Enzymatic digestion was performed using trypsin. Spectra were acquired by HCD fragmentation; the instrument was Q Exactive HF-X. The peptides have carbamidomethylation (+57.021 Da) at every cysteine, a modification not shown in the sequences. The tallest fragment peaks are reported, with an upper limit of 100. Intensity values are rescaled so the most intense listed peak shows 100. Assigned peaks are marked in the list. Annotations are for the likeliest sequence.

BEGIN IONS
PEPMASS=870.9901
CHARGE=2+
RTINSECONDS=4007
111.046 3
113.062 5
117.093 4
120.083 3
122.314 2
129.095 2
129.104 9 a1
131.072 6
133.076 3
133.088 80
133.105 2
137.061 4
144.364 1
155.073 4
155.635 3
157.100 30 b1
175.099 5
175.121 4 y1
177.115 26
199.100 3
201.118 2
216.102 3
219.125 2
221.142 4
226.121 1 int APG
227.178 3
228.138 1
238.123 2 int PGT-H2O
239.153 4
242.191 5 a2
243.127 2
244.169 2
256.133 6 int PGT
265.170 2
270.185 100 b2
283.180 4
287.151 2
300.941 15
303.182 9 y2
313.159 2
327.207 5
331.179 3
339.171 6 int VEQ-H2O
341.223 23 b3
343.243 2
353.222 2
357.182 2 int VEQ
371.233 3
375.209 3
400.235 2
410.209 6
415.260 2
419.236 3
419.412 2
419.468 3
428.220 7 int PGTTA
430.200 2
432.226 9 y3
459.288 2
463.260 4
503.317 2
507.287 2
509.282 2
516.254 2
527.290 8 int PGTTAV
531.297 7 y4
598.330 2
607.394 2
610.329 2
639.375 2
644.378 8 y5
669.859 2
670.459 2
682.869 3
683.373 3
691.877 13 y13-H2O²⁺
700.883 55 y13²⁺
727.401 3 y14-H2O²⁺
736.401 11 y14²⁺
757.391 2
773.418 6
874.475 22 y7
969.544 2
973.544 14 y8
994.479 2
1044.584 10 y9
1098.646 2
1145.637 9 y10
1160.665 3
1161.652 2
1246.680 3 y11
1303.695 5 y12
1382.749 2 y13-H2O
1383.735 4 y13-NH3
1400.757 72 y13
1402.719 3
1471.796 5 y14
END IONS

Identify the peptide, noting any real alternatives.
* [+43.0058]-LLAPGTTAVTELVEQR - 90%

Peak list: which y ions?
y1, y2, y3, y4, y5, y7, y8, y9, y10, y11, y12, y13 and y14.